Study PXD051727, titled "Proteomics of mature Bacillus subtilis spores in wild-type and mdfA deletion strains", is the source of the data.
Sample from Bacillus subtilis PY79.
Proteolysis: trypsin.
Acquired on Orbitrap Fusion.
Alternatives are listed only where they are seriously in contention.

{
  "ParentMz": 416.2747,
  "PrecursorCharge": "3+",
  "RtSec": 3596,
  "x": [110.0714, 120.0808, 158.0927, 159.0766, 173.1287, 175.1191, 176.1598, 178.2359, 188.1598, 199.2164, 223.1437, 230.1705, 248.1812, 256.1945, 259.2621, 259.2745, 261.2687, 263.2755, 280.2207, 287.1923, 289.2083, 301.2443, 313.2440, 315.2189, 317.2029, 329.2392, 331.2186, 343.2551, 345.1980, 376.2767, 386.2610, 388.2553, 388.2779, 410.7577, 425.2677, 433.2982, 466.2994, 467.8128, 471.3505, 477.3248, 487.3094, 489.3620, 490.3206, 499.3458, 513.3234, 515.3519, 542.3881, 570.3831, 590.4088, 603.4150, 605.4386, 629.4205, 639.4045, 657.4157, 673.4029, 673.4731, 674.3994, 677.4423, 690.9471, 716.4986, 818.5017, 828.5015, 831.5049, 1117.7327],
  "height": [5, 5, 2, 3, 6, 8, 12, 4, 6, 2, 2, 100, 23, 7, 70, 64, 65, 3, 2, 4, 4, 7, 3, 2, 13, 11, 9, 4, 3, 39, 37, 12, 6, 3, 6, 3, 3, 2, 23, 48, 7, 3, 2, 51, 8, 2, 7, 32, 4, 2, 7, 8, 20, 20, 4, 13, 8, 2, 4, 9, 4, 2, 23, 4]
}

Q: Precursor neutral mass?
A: (m/z − 1.00728) × 3 = 1245.802 Da.

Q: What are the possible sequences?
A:
- (+229.16)-VGLASLTK(+229.16), probability 0.99

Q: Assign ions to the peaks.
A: 230.1705 is whole tag; 287.1923 is y3-NH3++; 301.2443 is a1; 329.2392 is b1; 376.2767 is y1; 386.2610 is b2; 471.3505 is a3; 477.3248 is y2; 499.3458 is b3; 542.3881 is a4; 570.3831 is b4; 590.4088 is y3; 629.4205 is a5; 639.4045 is b5-H2O; 657.4157 is b5; 677.4423 is y4